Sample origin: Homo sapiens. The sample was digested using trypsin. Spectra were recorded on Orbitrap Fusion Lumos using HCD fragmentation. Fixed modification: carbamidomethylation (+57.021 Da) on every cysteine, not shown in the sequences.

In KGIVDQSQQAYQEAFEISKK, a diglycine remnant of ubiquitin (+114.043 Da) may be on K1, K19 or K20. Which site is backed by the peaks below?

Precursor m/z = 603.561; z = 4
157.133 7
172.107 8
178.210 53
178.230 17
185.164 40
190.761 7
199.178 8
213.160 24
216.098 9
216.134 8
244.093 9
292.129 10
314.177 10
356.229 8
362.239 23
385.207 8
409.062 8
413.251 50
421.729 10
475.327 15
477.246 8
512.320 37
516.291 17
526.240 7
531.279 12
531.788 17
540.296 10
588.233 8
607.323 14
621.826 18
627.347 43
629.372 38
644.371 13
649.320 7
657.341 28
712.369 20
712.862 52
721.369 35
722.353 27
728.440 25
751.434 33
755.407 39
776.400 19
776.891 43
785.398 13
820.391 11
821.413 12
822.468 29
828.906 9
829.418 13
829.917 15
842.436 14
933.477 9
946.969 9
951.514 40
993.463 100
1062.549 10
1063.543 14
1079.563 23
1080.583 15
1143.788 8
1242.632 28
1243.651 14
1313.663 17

Placement on K1 fits b(3) at 413.251, b(5) at 627.347 and y(8) at 951.514; placement on K19 does not. The modification must be on K1, not on K20, to fit b(3) at 413.251, b(5) at 627.347 and y(8) at 951.514. The modification is on K1: K(gg)GIVDQSQQAYQEAFEISKK.

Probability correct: 0.99
What each peak is:
IV-CO internal	185.16
IV internal	213.16
QS internal	216.10
SK internal	216.13
DQ internal	244.09
YQ internal	292.13
b(5)²⁺	314.18
y(3)	362.24
GIVD internal	385.21
b(3)	413.25
b(7)²⁺	421.73
y(4)	475.33
b(8)-NH3²⁺	477.25
b(4)	512.32
y(9)-H2O²⁺	531.28
y(9)²⁺	540.30
y(10)²⁺	621.83
b(5)	627.35
y(11)²⁺	657.34
y(12)-H2O²⁺	712.37
y(12)-NH3²⁺	712.86
y(12)²⁺	721.37
b(12)-NH3²⁺	722.35
y(6)	751.43
b(6)	755.41
y(13)-H2O²⁺	776.40
y(13)-NH3²⁺	776.89
y(13)²⁺	785.40
y(14)-NH3²⁺	820.39
y(7)	822.47
y(14)²⁺	828.91
b(7)	842.44
y(8)	951.51
y(9)-NH3	1062.55
y(9)	1079.56
y(10)	1242.63
y(11)	1313.66